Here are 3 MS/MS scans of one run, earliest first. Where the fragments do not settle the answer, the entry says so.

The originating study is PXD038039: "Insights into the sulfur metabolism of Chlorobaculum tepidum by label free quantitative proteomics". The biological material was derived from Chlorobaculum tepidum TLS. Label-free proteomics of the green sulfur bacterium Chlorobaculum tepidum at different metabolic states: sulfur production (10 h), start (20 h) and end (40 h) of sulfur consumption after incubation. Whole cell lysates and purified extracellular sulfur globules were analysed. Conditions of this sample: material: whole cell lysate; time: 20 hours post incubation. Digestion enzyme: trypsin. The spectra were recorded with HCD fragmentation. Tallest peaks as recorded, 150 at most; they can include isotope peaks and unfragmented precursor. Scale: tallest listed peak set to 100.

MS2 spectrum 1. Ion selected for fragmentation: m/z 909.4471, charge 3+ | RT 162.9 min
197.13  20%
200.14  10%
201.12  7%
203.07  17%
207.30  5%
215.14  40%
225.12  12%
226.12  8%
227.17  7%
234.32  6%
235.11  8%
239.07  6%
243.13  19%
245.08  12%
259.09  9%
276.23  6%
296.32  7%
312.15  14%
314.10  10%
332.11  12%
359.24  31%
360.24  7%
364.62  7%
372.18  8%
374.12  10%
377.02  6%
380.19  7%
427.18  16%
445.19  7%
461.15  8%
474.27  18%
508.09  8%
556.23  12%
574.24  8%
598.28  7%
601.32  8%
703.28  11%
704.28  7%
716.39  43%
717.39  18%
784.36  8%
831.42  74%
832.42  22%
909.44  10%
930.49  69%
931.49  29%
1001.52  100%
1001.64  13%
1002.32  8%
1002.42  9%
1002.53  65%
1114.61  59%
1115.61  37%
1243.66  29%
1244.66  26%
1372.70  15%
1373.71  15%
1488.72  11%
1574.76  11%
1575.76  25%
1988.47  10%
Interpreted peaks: none made
Ranking: unknown
Some peaks fit a peptide that may have been co-isolated: ELSDEELAVDIEDAIR, 2+, precursor 908.94. Ions: 243.13 -> b2; 359.24 -> y3; 445.19 -> b4; 474.27 -> y4; 703.28 -> b6; 716.39 -> y6; 831.42 -> y7; 930.49 -> y8; 1001.52 -> y9; 1114.61 -> y10; 1243.66 -> y11; 1372.70 -> y12; 1574.76 -> y14

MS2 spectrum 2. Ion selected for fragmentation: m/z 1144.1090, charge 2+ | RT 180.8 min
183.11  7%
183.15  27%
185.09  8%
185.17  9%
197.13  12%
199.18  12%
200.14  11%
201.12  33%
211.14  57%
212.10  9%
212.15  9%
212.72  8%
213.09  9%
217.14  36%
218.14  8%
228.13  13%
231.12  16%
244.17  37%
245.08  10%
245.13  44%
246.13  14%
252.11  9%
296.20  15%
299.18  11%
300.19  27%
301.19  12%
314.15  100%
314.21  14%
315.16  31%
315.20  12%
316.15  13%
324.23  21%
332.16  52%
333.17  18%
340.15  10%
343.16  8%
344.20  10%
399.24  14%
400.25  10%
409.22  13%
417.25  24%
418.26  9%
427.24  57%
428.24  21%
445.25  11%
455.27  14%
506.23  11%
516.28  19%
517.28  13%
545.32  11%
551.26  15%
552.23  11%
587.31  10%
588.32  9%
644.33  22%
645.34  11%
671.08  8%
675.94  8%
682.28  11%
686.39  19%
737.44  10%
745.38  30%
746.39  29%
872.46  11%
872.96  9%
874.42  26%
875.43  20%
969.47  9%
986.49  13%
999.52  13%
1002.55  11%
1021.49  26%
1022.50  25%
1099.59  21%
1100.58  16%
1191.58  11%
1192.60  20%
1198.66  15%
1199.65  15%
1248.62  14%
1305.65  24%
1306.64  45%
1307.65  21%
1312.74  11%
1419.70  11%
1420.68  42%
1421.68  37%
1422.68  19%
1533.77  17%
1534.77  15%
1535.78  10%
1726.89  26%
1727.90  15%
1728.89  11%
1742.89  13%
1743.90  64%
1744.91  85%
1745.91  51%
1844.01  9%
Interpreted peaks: none made
Ranking: not identified
Some peaks fit a peptide that may have been co-isolated: MLSIVPLLNGGGLFETGAGGSAPK, 2+, precursor 1143.61. Ions: 244.17 -> y2; 245.13 -> b2; 315.20 -> y3; 332.16 -> b3; 445.25 -> b4; 516.28 -> y6; 587.31 -> y7; 644.33 -> y8; 745.38 -> y9; 874.42 -> y10; 1021.49 -> y11; 1248.62 -> y14; 1305.65 -> y15

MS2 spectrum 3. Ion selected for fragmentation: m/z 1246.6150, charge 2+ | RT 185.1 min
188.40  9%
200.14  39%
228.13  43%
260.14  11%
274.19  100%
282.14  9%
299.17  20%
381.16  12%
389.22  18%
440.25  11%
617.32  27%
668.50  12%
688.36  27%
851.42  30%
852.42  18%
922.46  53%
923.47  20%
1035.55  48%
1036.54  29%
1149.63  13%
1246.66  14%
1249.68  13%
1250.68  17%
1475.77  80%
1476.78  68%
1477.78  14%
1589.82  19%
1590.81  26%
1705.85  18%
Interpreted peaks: none made
Ranking: not identified